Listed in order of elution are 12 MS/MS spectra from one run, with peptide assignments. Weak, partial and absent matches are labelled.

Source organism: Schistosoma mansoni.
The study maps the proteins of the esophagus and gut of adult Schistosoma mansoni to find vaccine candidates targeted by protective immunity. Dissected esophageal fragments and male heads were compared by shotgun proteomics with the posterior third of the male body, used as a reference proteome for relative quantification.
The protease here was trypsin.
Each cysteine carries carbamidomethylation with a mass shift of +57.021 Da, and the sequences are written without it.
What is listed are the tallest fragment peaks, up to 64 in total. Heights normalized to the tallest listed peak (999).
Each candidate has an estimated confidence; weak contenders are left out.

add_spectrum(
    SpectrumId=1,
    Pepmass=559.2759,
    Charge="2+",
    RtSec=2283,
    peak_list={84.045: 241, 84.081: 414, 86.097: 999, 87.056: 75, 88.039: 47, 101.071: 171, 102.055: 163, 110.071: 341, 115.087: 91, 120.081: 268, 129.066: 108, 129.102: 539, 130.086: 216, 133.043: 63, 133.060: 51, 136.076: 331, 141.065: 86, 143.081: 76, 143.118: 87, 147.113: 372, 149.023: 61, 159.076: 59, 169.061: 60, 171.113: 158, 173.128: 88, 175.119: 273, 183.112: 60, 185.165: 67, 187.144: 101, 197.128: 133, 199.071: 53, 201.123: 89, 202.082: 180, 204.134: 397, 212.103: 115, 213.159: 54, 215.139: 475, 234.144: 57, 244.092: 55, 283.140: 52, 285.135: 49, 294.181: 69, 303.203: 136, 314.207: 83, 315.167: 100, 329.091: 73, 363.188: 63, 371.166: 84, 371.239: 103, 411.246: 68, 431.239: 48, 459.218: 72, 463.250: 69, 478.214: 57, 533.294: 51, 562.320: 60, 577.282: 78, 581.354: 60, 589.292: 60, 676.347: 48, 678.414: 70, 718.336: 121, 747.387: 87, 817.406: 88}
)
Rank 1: AASAVEELGDR
Chance of being right: 0.99
Chemical formula: C45H76N14O19
Bond coverage: 5 of 10
Protein: Glycogen [starch] synthase (A0A3Q0KCW2)
Residues: 59-69
Order not shown by the fragments: S3-A4, E7-D10
Peak identities: 86.097 [immonium L/I], 175.119 [y1], 84.045 [immonium E-18], 102.055 [immonium E], 718.336 [y6], 212.103 [b3-18], 115.087 [a2], 817.406 [y7], 143.081 [b2], 589.292 [y5], 283.140 [b4-18], 88.039 [immonium D]
Probably mixed in: IGAQAVVDSEK/2 at m/z 558.80, with 147.113 [y1], 171.113 [b2], 363.188 [y3], 478.214 [y4], 577.282 [y5], 676.347 [y6], 747.387 [y7]

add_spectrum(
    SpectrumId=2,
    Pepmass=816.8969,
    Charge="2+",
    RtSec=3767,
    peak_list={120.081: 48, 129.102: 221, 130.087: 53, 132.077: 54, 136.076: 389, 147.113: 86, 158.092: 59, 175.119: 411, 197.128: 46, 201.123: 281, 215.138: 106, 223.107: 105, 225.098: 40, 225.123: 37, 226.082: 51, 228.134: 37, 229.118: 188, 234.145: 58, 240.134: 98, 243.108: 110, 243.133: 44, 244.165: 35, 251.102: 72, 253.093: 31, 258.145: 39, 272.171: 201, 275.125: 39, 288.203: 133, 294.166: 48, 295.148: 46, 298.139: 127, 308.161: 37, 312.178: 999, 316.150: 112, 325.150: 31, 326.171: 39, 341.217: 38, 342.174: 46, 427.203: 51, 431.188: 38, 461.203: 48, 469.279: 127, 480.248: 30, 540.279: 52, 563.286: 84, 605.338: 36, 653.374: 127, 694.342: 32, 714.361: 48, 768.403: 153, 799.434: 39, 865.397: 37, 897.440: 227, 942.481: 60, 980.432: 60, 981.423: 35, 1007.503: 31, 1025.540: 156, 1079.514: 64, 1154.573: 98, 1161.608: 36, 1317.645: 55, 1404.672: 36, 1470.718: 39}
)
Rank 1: DLSYEKEDIIDHR
Chance of being right: 0.99
Chemical formula: C70H109N19O26
Bond coverage: 10 of 12
Protein: Erythrocyte membrane protein, putative (A0A5K4F7L8)
Residues: 1035-1047
Order not shown by the fragments: D1-L2
Peak identities: 312.178 [y2], 175.119 [y1], 136.076 [immonium Y], 201.123 [a2], 897.440 [y7], 229.118 [b2], 1025.540 [y8], 768.403 [y6], 653.374 [y5], 298.139 [b3-18], 316.150 [b3], 223.107 [int. SY-28], 240.134 [int. EK-18], 1154.573 [y9], 251.102 [int. SY], 980.432 [b8], 158.092 [y1-17], 1317.645 [y10], 427.203 [y3], 461.203 [b4-18], 294.166 [y2-18], 295.148 [y2-17], 225.098 [int. DH-28], 258.145 [int. EK], 865.397 [b7], 1404.672 [y11], 253.093 [int. DH]

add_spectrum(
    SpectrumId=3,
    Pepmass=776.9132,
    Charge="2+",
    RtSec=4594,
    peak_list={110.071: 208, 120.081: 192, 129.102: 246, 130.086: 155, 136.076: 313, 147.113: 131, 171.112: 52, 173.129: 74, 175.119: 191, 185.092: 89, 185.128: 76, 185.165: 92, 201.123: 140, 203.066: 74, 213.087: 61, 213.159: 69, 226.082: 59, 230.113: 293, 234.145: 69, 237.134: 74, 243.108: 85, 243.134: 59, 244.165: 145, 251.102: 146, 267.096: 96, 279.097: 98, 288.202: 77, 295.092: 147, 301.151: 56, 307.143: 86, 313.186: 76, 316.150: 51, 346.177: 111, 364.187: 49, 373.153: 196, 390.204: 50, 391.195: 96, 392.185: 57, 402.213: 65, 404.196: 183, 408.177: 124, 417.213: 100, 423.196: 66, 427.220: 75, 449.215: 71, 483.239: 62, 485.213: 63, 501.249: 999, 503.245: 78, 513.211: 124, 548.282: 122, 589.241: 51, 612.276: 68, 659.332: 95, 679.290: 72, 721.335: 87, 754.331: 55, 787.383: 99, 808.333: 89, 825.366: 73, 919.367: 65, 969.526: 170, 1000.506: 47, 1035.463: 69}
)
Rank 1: IVNQEPTIDVEAPK
Chance of being right: 0.90
Chemical formula: C68H113N17O24
Bond coverage: 4 of 13
Order not shown by the fragments: I1-V2, N3-E5, P6-A12
Peak identities: 129.102 [y1-18], 969.526 [y9], 130.086 [y1-17], 244.165 [y2], 147.113 [y1], 185.165 [a2], 427.220 [y4-17], 213.159 [b2]
Probably mixed in: SDLSSSAALGYPPCK/2 at m/z 776.87, with 203.066 [b2], 307.143 [y2], 316.150 [b3], 404.196 [y3], 501.249 [y4], 721.335 [y6]

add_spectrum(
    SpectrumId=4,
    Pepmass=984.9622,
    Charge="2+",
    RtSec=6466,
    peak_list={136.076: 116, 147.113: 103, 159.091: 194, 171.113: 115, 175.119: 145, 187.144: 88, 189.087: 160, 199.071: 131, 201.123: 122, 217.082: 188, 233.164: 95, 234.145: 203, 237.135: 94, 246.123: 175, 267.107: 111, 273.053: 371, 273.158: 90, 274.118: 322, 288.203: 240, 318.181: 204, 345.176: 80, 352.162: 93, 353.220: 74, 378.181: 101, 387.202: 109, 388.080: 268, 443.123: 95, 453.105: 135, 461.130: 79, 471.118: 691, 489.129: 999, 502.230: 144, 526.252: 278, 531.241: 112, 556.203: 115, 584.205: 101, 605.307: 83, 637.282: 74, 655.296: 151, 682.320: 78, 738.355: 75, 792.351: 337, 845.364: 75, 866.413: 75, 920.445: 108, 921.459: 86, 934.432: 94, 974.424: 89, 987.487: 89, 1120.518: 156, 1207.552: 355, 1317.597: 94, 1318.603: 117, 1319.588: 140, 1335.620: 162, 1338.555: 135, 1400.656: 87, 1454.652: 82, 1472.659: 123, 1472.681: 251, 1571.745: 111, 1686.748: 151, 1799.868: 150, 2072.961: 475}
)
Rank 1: VAFISIDCESNQNLCAK
Chance of being right: 0.90
Chemical formula: C82H133N23O29S2
Bond coverage: 6 of 16
Protein: Putative thioredoxin-like protein (A0A3Q0KNS8)
Residues: 77-93
Order not shown by the fragments: V1-A2, I4-E9, S10-Q12, N13-L14, C15-A16
Peak identities: 318.181 [b3], 201.123 [y2-17], 171.113 [b2], 147.113 [y1], 378.181 [y3], 934.432 [y8], 605.307 [y5]

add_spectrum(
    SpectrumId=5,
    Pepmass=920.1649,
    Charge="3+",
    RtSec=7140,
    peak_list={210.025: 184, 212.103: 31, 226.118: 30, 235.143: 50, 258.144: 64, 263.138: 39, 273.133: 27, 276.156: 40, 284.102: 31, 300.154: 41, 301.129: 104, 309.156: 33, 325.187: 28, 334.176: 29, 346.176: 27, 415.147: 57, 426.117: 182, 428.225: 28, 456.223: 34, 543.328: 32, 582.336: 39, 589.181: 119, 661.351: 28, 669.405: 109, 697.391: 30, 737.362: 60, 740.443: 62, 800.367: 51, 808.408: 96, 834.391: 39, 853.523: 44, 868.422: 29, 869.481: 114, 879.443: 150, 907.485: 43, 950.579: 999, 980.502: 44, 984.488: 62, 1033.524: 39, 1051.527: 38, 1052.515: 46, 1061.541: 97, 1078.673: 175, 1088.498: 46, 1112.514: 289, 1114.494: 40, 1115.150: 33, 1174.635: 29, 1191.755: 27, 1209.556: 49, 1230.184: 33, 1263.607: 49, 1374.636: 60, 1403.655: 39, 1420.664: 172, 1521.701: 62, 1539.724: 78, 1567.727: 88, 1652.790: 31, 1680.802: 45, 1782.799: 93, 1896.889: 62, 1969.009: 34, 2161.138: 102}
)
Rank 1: YHDDIRPTNPPNFLKPLAPQVGLR
Chance of being right: 0.90
Chemical formula: C126H196N36O34
Bond coverage: 11 of 23
Order not shown by the fragments: Y1-H2, D3-R6, P7-N9, P11-N12, P19-R24
Peak identities: 950.579 [y9], 1112.514 [b9], 1078.673 [y10], 1420.664 [b12], 669.405 [y6], 301.129 [b2], 1567.727 [b13], 1539.724 [a13], 740.443 [y7], 800.367 [b6], 1209.556 [b10], 1680.802 [b14], 853.523 [y8], 456.223 [int. PPNF], 309.156 [int. NPP], 212.103 [int. NP], 226.118 [int. PQ], 325.187 [int. PQV], 1191.755 [y11], 273.133 [a2]

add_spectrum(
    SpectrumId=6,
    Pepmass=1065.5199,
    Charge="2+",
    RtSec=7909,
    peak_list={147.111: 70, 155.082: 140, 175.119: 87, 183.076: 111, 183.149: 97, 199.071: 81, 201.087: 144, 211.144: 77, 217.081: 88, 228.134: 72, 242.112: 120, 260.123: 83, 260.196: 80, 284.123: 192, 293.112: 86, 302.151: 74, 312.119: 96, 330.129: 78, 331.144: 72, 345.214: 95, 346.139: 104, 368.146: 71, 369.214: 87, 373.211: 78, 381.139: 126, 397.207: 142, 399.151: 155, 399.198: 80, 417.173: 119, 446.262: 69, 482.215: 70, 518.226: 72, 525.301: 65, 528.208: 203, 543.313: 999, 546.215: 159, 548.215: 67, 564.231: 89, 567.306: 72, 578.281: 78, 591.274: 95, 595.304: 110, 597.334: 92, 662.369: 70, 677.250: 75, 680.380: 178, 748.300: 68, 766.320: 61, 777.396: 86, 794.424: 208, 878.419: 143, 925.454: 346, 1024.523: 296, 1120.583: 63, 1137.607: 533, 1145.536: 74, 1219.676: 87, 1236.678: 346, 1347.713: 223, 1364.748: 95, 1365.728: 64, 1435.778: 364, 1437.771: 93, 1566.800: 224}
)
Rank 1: EAESFMAQVIVMNHPGEIK
Chance of being right: 0.99
Chemical formula: C93H148N24O29S2
Bond coverage: 15 of 18
Protein: Elongation factor 1-alpha (G4VAD2)
Residues: 340-358
Order not shown by the fragments: E1-A2, S4-F5, G16-E17
Peak identities: 543.313 [y5], 1137.607 [y10], 1435.778 [y13], 1236.678 [y11], 925.454 [y8], 1024.523 [y9], 1566.800 [y14], 1347.713 [y12-17], 794.424 [y7], 284.123 [int. PGE], 680.380 [y6], 546.215 [b5-18], 399.151 [b4-18], 201.087 [b2], 397.207 [int. PGEI], 155.082 [int. PG], 183.076 [b2-18], 312.119 [b3-18], 1364.748 [y12], 564.231 [b5], 217.081 [int. ES], 777.396 [y7-17], 199.071 [int. ES-18], 260.196 [y2], 330.129 [b3], 677.250 [b6-18], 331.144 [int. MAQ], 228.134 [int. QV], 482.215 [int. VMNH], 662.369 [y6-18], 147.111 [y1], 446.262 [y4], 748.300 [b7-18], 525.301 [y5-18], 1120.583 [y10-17], 766.320 [b7]

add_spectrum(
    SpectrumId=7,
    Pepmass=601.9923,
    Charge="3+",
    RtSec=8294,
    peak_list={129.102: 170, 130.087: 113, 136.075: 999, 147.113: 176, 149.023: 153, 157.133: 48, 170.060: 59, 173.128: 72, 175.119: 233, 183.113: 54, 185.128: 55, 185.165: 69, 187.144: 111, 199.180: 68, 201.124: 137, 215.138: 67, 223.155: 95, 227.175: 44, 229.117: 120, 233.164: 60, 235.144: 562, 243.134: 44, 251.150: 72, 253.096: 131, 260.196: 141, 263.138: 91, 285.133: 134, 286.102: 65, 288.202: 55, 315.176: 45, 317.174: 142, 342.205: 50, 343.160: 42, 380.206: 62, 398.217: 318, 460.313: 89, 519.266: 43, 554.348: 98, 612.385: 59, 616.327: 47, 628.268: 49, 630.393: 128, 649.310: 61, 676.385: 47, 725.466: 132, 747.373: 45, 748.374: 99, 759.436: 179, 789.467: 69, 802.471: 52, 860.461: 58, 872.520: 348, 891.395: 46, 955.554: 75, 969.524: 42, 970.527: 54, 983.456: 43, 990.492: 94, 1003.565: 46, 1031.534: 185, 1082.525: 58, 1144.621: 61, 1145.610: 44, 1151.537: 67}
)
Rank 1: YVLFHINDGGEVSILK
Chance of being right: 0.99
Chemical formula: C84H130N20O24
Bond coverage: 8 of 15
Protein: Putative actin-depolymerizing factor (G4VGX1)
Residues: 26-41
Order not shown by the fragments: Y1-V2, L3-H5, N7-D8, G9-V12
Peak identities: 136.075 [immonium Y], 235.144 [a2], 398.217 [int. LFH], 1031.534 [y10], 147.113 [y1], 129.102 [y1-18], 260.196 [y2], 130.087 [y1-17], 187.144 [y3(2+)], 263.138 [b2], 460.313 [y4], 1144.621 [y11], 802.471 [y8], 343.160 [int. IND]

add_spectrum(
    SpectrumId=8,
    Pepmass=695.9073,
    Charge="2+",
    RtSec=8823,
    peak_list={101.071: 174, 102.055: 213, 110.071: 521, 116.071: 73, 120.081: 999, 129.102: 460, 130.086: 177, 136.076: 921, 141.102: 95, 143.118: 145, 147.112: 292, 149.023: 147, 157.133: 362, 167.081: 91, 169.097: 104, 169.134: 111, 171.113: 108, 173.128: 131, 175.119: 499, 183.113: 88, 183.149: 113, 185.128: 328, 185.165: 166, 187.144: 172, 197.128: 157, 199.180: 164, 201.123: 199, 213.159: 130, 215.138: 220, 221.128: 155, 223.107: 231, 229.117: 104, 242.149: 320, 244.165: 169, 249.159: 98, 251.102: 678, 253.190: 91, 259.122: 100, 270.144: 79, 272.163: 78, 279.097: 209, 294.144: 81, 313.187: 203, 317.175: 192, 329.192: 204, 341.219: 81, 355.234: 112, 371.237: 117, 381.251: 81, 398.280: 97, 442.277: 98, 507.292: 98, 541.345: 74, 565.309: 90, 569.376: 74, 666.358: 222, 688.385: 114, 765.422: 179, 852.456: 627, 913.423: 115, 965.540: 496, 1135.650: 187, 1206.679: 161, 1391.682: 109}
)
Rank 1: ALAGLLSVTLYNR
Chance of being right: 0.99
Chemical formula: C63H107N17O18
Bond coverage: 9 of 12
Protein: Proteasome subunit beta (G4VAQ6)
Residues: 88-100
Order not shown by the fragments: A1-L2, L10-N12
Peak identities: 136.076 [immonium Y], 852.456 [y7], 175.119 [y1], 965.540 [y8], 157.133 [a2], 185.128 [b2], 242.149 [int. LAG], 666.358 [y5], 313.187 [b4], 1135.650 [y10], 765.422 [y6], 1206.679 [y11], 355.234 [int. LAGL], 565.309 [y4]

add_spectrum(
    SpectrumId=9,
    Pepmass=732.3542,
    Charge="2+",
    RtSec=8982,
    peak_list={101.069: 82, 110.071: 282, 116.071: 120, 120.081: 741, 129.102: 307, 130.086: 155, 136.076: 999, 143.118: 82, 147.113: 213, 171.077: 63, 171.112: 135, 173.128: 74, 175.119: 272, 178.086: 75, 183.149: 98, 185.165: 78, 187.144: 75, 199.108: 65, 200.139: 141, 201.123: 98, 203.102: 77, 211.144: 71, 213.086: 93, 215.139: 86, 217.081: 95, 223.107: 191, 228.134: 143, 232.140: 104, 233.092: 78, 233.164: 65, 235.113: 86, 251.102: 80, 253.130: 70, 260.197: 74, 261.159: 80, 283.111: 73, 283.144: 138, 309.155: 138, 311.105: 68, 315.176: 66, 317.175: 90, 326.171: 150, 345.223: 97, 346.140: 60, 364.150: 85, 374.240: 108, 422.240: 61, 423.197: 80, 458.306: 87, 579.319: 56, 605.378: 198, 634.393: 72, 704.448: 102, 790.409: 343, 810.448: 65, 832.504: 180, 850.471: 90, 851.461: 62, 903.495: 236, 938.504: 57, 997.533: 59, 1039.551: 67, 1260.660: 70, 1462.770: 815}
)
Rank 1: YSTDFSEFLNIK
Chance of being right: 0.99
Chemical formula: C68H98N14O22
Bond coverage: 7 of 11
Protein: Cysteine and histidine-rich domain (Chord)-containing, zinc binding protein, putative (G4LYA2)
Residues: 48-59
Order not shown by the fragments: Y1-S2, T3-D4, S6-E7, F8-L9
Peak identities: 136.076 [immonium Y], 120.081 [immonium F], 129.102 [y1-18], 147.113 [y1], 223.107 [a2], 130.086 [y1-17], 374.240 [y3], 850.471 [y7], 364.150 [int. TDF], 251.102 [b2], 233.092 [b2-18], 260.197 [y2], 634.393 [y5], 346.140 [int. TDF-18], 997.533 [y8]

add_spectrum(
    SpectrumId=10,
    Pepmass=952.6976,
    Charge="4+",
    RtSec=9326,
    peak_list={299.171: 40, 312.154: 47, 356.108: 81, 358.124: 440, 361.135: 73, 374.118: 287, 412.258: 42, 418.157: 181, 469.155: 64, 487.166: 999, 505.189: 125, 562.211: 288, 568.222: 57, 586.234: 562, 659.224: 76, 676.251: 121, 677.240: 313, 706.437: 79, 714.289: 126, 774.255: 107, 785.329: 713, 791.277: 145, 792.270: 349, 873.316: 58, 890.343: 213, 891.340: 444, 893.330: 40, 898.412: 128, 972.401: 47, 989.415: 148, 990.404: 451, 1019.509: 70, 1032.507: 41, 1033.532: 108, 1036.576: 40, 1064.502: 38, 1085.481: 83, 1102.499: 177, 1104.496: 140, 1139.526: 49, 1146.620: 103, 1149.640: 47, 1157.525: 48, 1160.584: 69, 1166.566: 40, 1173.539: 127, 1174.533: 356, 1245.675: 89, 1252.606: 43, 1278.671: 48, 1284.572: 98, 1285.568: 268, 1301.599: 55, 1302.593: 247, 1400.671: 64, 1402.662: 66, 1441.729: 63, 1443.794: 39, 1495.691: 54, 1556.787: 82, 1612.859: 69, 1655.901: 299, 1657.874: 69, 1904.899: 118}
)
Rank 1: NADMHEDM(ox)QETAVHTAAAALDKYEIEKDVAAYIK
Chance of being right: 0.40
Not ruled out: NADM(ox)HEDMQETAVHTAAAALDKYEIEKDVAAYIK (0.20)
The site of the modification is ambiguous.
Peak identities, assuming the first: 890.343 [b16-18(2+)], 1245.675 [y23(2+)], 1160.584 [y21(2+)], 1441.729 [y12], 1278.671 [y11], 1149.640 [y10], 1036.576 [y9]

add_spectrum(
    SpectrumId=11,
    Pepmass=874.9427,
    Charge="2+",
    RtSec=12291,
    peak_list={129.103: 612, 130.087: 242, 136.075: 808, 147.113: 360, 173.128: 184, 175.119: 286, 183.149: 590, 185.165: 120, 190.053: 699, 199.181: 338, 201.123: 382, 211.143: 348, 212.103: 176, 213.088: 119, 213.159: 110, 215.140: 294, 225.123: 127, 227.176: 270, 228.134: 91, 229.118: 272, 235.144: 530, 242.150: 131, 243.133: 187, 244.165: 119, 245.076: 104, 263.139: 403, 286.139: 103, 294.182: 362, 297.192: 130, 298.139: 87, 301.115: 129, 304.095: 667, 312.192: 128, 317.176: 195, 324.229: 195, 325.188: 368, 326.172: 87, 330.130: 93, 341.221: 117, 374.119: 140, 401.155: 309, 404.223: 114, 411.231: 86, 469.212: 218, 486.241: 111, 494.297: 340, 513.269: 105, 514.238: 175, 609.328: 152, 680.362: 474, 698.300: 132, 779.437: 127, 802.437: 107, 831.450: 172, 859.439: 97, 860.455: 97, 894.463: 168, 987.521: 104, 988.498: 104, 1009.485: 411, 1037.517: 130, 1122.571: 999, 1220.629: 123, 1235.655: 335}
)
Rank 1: (ac)-M(ox)NPIIIDDVADSLFK
Chance of being right: 0.99
Chemical formula: C78H125N17O26S
Bond coverage: 13 of 14
Order not shown by the fragments: S12-L13
Peak identities: 1122.571 [y10], 190.053 [b1], 304.095 [b2], 129.103 [y1-18], 680.362 [y6], 1009.485 [y9], 325.188 [int. NPI], 294.182 [y2], 147.113 [y1], 494.297 [y4], 1235.655 [y11], 401.155 [b3], 130.087 [y1-17], 324.229 [int. PII], 514.238 [b4], 894.463 [y8], 609.328 [y5], 779.437 [y7], 486.241 [a4], 286.139 [int. DVA], 330.130 [int. DDV]

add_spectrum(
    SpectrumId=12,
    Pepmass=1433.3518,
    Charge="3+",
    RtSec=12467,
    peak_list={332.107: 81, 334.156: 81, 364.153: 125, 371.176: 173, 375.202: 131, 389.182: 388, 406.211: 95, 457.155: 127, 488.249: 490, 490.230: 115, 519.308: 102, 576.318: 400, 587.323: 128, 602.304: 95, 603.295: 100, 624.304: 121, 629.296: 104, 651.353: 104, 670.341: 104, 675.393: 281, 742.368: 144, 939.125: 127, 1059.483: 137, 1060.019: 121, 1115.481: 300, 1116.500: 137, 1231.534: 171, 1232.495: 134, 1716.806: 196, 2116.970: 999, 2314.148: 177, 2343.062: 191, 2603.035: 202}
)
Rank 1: NFLDTFWINPQYVVTVEDPDEDDDENKGTLIVGLMQK
Chance of being right: 0.60
Peak identities: 2116.970 [y19], 488.249 [int. PQYV], 576.318 [y5], 389.182 [y3-17], 675.393 [y6], 2343.062 [y21-18], 1116.500 [y20(2+)], 375.202 [b3], 457.155 [int. EDPD], 364.153 [int. DTF], 490.230 [b4], 406.211 [y3], 334.156 [int. FW]